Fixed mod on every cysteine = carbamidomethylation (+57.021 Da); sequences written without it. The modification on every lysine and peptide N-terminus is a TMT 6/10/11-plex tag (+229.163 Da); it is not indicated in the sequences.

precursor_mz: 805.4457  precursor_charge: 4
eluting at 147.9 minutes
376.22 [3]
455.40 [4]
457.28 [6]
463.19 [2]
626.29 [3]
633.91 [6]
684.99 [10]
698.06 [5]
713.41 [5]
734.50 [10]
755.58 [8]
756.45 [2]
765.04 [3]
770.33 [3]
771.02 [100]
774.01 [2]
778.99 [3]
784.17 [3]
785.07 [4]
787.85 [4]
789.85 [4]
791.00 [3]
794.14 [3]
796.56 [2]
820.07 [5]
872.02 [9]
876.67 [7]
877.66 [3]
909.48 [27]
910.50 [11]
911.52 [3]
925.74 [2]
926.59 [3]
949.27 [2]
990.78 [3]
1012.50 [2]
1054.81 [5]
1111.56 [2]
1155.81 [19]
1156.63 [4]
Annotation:
y1	376.22
y2	463.19
y3	626.29
y4	713.41
y6	909.48
y7^2	633.91
y10^2	820.07
y11^2	876.67
b2	457.28
b8	1012.50
b9	1111.56
b11^2	684.99
b12^2	734.50
b17^2	1155.81
b17^3	771.02
y6 iso1	910.50
Likeliest peptide: QVPEGGSQVQEVLEDQKPVSYSK
Posterior probability: 0.99
Mods: only the fixed ones; Monoisotopic mass: 3217.7439 Da; Backbone bonds with an ion: 12 of 22; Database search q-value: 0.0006; Observed mass: 3217.754 Da; Residues whose order the peaks leave open: Q1-V2, P3-Q8, Q10-E11, E14-Q16, P18-V19

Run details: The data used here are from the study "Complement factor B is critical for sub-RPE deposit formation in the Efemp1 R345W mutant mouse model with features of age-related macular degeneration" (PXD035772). Organism: Mus musculus. The digestion used trypsin. How were the spectra acquired? On Orbitrap Fusion Lumos, using CID. Fragments were measured at unit resolution, so match them within 0.5 m/z.